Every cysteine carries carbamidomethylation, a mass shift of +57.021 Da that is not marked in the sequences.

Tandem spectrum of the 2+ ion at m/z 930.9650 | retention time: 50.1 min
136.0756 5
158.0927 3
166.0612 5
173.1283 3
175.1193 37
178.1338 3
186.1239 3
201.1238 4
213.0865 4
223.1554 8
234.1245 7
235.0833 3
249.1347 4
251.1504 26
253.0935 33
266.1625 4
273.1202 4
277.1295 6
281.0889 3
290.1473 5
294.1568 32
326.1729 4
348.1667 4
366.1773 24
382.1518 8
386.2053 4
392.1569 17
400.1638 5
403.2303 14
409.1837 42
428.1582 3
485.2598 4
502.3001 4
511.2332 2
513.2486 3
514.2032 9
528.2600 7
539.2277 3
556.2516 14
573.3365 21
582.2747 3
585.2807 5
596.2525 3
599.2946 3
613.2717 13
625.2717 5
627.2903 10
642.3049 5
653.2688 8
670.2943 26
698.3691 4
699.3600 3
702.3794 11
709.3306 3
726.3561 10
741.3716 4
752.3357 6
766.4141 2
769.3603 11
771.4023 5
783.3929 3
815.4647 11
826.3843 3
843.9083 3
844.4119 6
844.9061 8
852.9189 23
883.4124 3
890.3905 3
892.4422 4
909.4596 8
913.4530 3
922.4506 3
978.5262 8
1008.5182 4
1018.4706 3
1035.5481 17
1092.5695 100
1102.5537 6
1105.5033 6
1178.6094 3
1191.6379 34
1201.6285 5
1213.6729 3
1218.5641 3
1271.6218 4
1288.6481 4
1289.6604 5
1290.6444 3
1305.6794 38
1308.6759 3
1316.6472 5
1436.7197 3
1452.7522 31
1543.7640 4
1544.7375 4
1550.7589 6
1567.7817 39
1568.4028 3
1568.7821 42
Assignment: (carb)-LHDFNVGGYIEAVLDR
How sure: 90%
Not ruled out: none found
Modifications: carbamylation on the N-terminus; Molecular formula: C83H125N23O26; Theoretical neutral mass: 1859.9166 Da; Error: -0.6 ppm; Explained intensity: 70%; Bond coverage: 15 of 15; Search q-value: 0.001; Order not shown by the fragments: none
Fragment assignments: [(175.1193, "y1"), (290.1473, "y2"), (403.2303, "y3"), (502.3001, "y4"), (573.3365, "y5"), (702.3794, "y6"), (815.4647, "y7"), (978.5262, "y8"), (1035.5481, "y9"), (1092.5695, "y10"), (1191.6379, "y11"), (1305.6794, "y12"), (1452.7522, "y13"), (1567.7817, "y14"), (852.9189, "y15^2"), (294.1568, "b2"), (409.1837, "b3"), (556.2516, "b4"), (670.2943, "b5"), (769.3603, "b6"), (826.3843, "b7"), (883.4124, "b8"), (843.9083, "b15^2"), (158.0927, "y1-NH3"), (273.1202, "y2-NH3"), (386.2053, "y3-NH3"), (1288.6481, "y12-NH3"), (1550.7589, "y14-NH3"), (844.4119, "y15-NH3^2"), (653.2688, "b5-NH3"), (752.3357, "b6-NH3"), (266.1625, "a2"), (528.2600, "a4"), (642.3049, "a5"), (741.3716, "a6"), (922.4506, "precursor-NH3^2"), (253.0935, "internal-HD"), (400.1638, "internal-HDF"), (514.2032, "internal-HDFN"), (136.0756, "imm(Y)"), (844.9061, "y15-NH3^2 isotope"), (1289.6604, "y12-NH3 isotope"), (1568.7821, "y14 isotope")]

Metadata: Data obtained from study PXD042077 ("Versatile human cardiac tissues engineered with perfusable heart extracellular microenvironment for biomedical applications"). Organism: Sus scrofa domesticus. Cleaved with trypsin. Acquisition details: instrument Q Exactive HF, fragmentation HCD.